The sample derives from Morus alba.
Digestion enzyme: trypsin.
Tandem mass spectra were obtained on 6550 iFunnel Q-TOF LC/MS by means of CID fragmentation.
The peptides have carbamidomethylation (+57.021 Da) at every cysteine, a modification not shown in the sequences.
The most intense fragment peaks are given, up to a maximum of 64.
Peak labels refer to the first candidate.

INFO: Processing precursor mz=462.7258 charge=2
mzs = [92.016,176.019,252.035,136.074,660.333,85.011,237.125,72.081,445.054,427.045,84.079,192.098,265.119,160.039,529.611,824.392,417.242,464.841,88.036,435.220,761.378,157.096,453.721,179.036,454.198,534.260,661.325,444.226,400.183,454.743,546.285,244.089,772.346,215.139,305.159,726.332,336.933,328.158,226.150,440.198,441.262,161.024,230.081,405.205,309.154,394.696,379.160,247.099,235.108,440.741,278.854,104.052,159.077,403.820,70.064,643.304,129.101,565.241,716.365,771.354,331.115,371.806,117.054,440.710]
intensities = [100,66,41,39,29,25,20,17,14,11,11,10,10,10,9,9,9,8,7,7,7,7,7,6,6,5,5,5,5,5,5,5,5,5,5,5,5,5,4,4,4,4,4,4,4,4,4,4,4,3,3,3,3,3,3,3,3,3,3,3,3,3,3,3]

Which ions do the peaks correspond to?
417.242 (y3 +LER); 546.285 (y4 +E); 660.333 (y5 +N); 761.378 (y6 +T); 265.119 (b2 +YT); 379.160 (b3 +N); 643.304 (y5-NH3); 237.125 (a2); 453.721 (precursor-H2O^2+); 136.074 (Imm-Y)

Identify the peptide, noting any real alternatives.
YTNELER (90%)

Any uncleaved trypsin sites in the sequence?
It has none.